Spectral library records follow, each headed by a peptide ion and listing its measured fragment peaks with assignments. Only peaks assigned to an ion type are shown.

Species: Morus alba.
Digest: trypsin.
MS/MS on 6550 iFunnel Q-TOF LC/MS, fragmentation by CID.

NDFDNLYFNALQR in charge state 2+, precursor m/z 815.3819
230.076 = 100 "b2", 416.263 = 23 "y3", 475.146 = 23 "b4-NH3"
487.298 = 57 "y4", 589.186 = 39 "b5-NH3", 601.349 = 33 "y5"
719.300 = 68 "b6", 748.411 = 77 "y6", 806.865 = 53 "precursor-NH3²⁺"
911.466 = 75 "y7", 1024.563 = 36 "y8", 1138.599 = 34 "y9"
1253.621 = 67 "y10"
P(correct): 90%

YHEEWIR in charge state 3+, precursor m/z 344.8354
86.095 = 60 "imm(L/I)", 110.070 = 28 "imm(H)", 159.091 = 26 "imm(W)"
175.121 = 20 "y1", 237.643 = 17 "y3²⁺", 273.139 = 8 "a2"
280.108 = 6 "b4²⁺", 288.203 = 100 "y2", 301.128 = 27 "b2"
338.831 = 14 "precursor-H2O³⁺", 339.162 = 18 "precursor-NH3³⁺", 373.146 = 9 "b5²⁺"
426.711 = 6 "y6-NH3²⁺", 430.173 = 11 "b3", 435.211 = 7 "y6²⁺"
474.288 = 18 "y3", 559.207 = 21 "b4"
P(correct): 98%

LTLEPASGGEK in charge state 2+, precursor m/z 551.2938
70.064 = 9 "imm(P)", 86.096 = 96 "imm(L/I)", 187.144 = 50 "a2"
197.128 = 7 "b2-H2O", 215.140 = 50 "b2", 243.131 = 23 "internal LE"
310.212 = 45 "b3-H2O", 323.163 = 15 "y7²⁺", 328.228 = 10 "b3"
333.176 = 5 "y3", 344.178 = 21 "internal TLE", 439.255 = 11 "b4-H2O"
444.225 = 22 "y9²⁺", 457.268 = 71 "b4", 494.743 = 20 "y10²⁺"
542.286 = 39 "precursor-H2O²⁺", 645.320 = 100 "y7", 774.354 = 26 "y8"
870.437 = 5 "y9-NH3", 887.444 = 64 "y9", 988.495 = 12 "y10"
P(correct): 98%

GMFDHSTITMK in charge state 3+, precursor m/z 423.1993
86.096 = 12 "imm(L/I)", 110.071 = 3 "imm(H)", 120.080 = 8 "imm(F)"
147.114 = 9 "y1", 161.072 = 64 "a2", 187.143 = 13 "internal TI-CO"
189.068 = 16 "b2", 197.127 = 5 "internal TI-H2O", 215.139 = 12 "internal TI"
278.157 = 3 "y2", 379.198 = 3 "y3", 400.207 = 3 "y7-H2O²⁺"
409.215 = 6 "y7²⁺", 466.724 = 14 "y8²⁺", 487.193 = 4 "internal FDHS"
531.257 = 20 "y9-H2O²⁺", 540.262 = 100 "y9²⁺", 593.330 = 8 "y5"
680.351 = 7 "y6"
P(correct): 99%

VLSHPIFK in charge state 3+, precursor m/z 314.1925
72.079 = 100 "imm(V)", 73.082 = 7 "imm(V) iso1", 84.081 = 10 "imm(K-NH3)"
86.095 = 50 "imm(L/I)", 87.097 = 12 "imm(L/I) iso1", 120.082 = 8 "imm(F)"
129.101 = 22 "y1-H2O", 147.110 = 3 "y1", 185.163 = 30 "a2"
213.160 = 5 "b2", 225.096 = 10 "internal SH", 252.667 = 7 "y4²⁺"
321.193 = 4 "y5²⁺", 338.184 = 6 "internal LSH", 364.707 = 33 "y6²⁺"
407.258 = 6 "y3", 412.245 = 4 "y7-H2O²⁺", 419.233 = 8 "b4-H2O"
421.248 = 23 "y7²⁺", 421.753 = 24 "y7²⁺ iso1", 437.253 = 5 "b4"
504.321 = 6 "y4"
P(correct): 99%